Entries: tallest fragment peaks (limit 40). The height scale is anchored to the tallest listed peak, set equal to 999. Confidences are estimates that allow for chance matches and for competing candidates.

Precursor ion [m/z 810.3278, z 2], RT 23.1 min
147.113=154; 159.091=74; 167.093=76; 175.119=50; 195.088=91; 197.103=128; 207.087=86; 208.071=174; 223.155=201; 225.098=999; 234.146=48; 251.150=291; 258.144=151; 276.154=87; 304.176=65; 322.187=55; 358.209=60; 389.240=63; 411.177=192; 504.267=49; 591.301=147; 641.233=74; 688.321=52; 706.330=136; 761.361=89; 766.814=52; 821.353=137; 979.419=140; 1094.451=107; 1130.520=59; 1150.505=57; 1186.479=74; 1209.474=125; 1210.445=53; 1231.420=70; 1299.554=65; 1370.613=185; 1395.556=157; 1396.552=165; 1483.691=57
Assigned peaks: y_1+ at 147.113, W immonium at 159.091, a_2+ at 197.103, b_2-H2O+ at 207.087, b_2+ at 225.098, y_2-H2O+ at 258.144, y_2+ at 276.154, y_3+ at 389.240, b_3+ at 411.177, y_4+ at 504.267, y_5+ at 591.301, b_5+ at 641.233, y_6-H2O+ at 688.321, y_6+ at 706.330, y_13++ at 766.814, y_7+ at 821.353, y_9+ at 979.419, y_10+ at 1094.451, y_11+ at 1209.474, b_11+ at 1231.420, y_12+ at 1395.556, y_12+ isotope at 1396.552
Best candidate: SHWDDGTN[+0.9840]DSDLEK, secure
Formula: C66H94N18O30 | Monoisotopic mass: 1618.6383 Da | Bonds covered: 12 of 13 | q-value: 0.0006 | Protein: Microtubule-associated protein 1A (Map1a, Q9QYR6) | Position in protein: 2073-2086 | Species: Mus musculus | Observed mass: 1618.641 Da | Residues whose order the peaks leave open: G6-T7

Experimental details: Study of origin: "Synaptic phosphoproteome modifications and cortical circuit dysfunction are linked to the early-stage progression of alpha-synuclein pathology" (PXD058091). organism=Mus musculus. Recorded for this sample: strain: C57; material: sensorimotor cortex homogenate; treatment: alpha-synuclein preformed fibrils; time: 3 months post-injection; extract: phosphopeptide enrichment (PolyMAC). The proteins underwent trypsin digestion. Precursors were fragmented using HCD; instrument: Orbitrap Fusion Lumos.